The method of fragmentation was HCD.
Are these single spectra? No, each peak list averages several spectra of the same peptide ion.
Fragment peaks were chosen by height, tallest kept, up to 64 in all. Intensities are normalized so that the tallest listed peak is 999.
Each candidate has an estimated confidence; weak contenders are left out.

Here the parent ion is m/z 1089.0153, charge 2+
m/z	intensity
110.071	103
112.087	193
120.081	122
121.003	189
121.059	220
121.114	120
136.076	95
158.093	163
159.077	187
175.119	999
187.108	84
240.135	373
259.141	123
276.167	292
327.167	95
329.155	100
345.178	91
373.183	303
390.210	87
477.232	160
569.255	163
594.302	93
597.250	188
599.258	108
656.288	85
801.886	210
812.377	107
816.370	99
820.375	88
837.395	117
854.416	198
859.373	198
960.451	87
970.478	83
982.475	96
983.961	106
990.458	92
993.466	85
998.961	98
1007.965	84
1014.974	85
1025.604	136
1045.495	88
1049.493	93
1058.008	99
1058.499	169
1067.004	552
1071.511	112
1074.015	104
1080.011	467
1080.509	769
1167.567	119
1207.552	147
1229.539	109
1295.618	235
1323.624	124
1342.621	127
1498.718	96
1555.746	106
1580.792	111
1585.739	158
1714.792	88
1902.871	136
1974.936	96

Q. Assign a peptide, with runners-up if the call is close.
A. GTVSTESGVLNQQPYGFNTR, carrying a sodium ion in place of a proton (+21.982 Da) at an undetermined site
How sure: 99%

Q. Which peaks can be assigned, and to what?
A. imm(R-NH3) at 112.09; imm(F) at 120.08; imm(Y) at 136.08; y1-NH3 at 158.09; b2 at 159.08; y1 at 175.12; VS internal at 187.11; b3-H2O at 240.14; y2-NH3 at 259.14; y2 at 276.17; b4-H2O at 327.17; b4 at 345.18; y3-NH3 at 373.18; y3 at 390.21; a6 at 569.26; y5 at 594.30; b6 at 597.25; y7-NH3 at 837.40; y7 at 854.42; y17²⁺ at 960.45; y8 at 982.48; b11-H2O at 1049.49; precursor-H2O²⁺ at 1080.01; precursor-NH3²⁺ at 1080.51; y10-NH3 at 1207.55; a13 at 1295.62; b13 at 1323.62; y14 at 1580.79; y15-NH3 at 1714.79; y17-NH3 at 1902.87